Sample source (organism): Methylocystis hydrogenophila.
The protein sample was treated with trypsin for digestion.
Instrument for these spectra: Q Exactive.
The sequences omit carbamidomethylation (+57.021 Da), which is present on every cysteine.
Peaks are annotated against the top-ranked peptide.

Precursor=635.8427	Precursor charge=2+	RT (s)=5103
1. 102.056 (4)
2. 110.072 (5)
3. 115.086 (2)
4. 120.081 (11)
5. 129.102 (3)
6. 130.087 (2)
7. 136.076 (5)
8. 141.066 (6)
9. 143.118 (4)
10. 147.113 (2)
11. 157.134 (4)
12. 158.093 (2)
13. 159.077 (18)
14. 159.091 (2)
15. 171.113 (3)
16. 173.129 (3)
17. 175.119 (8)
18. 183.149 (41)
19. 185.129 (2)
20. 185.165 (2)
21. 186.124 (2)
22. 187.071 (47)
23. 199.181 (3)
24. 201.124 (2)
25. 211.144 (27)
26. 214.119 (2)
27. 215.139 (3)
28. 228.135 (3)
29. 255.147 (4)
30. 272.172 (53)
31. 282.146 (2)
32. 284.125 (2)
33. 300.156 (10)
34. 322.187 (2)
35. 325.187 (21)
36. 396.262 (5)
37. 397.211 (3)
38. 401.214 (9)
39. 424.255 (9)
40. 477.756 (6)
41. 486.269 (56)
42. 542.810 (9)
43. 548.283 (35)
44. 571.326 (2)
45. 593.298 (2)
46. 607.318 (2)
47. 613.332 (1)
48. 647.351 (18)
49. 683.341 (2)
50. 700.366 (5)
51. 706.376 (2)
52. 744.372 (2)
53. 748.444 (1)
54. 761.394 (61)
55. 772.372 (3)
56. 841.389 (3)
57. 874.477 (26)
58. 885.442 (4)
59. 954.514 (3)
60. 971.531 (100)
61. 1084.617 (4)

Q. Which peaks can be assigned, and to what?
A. [(175.119, "y1 +R"), (272.172, "y2 +P"), (401.214, "y3 +E"), (548.283, "y4 +F"), (647.351, "y5 +V"), (761.394, "y6 +N"), (874.477, "y7 +L"), (971.531, "y8 +P"), (486.269, "y8++"), (1084.617, "y9 +L"), (542.810, "y9++"), (187.071, "b2 +GE"), (300.156, "b3 +L"), (397.211, "b4 +P"), (158.093, "y1-NH3"), (255.147, "y2-NH3"), (744.372, "y6-NH3"), (477.756, "y8-NH3++"), (282.146, "b3-H2O"), (706.376, "b7-NH3"), (159.077, "a2"), (183.149, "int(LP-CO)"), (186.124, "int(NV-CO)"), (211.144, "int(LP)"), (214.119, "int(NV)"), (228.135, "int(LN)"), (325.187, "int(PLN)"), (424.255, "int(PLNV)"), (571.326, "int(PLNVF)"), (700.366, "int(PLNVFE)"), (102.056, "immonium E"), (120.081, "immonium F")]

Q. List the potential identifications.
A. GELPLNVFEPR
How sure: 0.99

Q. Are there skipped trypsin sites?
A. No site was missed.

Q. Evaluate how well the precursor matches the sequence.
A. The expected m/z is 635.8431, making the error -0.7 ppm.

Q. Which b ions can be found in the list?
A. b2, b3 and b4.

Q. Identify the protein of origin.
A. ATP-dependent protease (LMG27198_17940, A0A9W6GTH8, Methylocystis echinoides), residues 31 to 41; number of other genes with the same peptide: 2.